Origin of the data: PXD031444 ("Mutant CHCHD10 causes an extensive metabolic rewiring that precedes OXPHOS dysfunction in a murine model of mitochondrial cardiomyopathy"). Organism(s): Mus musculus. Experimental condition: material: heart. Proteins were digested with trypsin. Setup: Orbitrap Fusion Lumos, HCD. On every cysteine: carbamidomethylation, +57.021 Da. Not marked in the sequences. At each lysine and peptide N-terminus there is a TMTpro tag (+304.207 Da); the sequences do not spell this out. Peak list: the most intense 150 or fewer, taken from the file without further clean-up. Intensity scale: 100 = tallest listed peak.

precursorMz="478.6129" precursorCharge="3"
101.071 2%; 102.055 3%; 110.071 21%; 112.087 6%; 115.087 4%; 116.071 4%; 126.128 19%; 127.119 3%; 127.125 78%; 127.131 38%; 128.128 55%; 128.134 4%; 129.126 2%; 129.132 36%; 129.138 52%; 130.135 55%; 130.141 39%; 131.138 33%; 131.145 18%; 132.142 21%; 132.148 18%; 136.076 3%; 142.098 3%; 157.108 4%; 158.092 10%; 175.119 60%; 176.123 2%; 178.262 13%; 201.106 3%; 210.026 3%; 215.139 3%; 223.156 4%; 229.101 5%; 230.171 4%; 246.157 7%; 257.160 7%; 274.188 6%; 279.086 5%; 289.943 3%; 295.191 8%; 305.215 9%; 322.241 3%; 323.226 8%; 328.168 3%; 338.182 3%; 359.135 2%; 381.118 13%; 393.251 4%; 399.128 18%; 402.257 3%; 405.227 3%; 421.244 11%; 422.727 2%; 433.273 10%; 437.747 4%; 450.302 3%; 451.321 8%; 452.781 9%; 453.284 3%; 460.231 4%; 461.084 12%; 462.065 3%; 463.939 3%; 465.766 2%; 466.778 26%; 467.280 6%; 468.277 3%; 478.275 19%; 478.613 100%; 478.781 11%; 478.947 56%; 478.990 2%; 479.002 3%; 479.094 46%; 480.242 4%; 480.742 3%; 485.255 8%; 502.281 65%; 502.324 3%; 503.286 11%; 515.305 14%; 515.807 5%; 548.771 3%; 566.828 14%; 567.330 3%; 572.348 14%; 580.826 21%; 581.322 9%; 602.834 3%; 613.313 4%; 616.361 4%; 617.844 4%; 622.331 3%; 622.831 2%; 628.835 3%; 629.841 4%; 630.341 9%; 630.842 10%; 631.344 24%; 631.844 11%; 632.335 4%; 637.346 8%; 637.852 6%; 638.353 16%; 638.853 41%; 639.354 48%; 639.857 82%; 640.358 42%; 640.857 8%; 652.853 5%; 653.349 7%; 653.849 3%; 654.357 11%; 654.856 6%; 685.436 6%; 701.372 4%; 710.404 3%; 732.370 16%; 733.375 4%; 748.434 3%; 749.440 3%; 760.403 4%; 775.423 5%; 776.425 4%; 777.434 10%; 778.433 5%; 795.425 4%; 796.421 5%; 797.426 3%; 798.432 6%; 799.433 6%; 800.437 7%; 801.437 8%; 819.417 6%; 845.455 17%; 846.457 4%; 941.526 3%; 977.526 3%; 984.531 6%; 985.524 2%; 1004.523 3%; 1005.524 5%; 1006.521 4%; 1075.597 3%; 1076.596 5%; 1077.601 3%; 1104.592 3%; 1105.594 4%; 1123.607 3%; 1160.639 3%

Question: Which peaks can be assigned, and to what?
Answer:
175.12  y1 +R
274.19  y2 +V
405.23  y3 +M
502.28  y4 +P
732.37  y6 +TE
845.46  y7 +L
433.27  b1 +Q
295.19  b2^2 +R
402.26  b4^2 +LT
466.78  b5^2 +E
515.31  b6^2 +P
1160.64  b7 +M
580.83  b7^2
157.11  y1-18
158.09  y1-17
257.16  y2-17
485.26  y4-17
613.31  y5-18
984.53  y8-17
572.35  b2-17
685.44  b3-17
393.25  b4-18^2
478.61  precursor^3
328.17  int PMV
101.07  imm Q
102.06  imm E
112.09  imm R-17
305.22  tag ion
126.13  reporter ion
127.12  reporter ion
127.13  reporter ion
127.13  reporter ion
128.13  reporter ion
128.13  reporter ion
129.13  reporter ion
129.13  reporter ion
129.14  reporter ion
130.14  reporter ion
130.14  reporter ion
131.14  reporter ion
131.15  reporter ion
132.14  reporter ion
132.15  reporter ion
176.12  y1 13C
467.28  b5^2 13C
478.95  precursor^3 13C
503.29  y4 13C
515.81  b6^2 13C
581.32  b7^2 13C
733.38  y6 13C
846.46  y7 13C

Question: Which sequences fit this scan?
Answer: {"QRLTEPMVR": "99%"}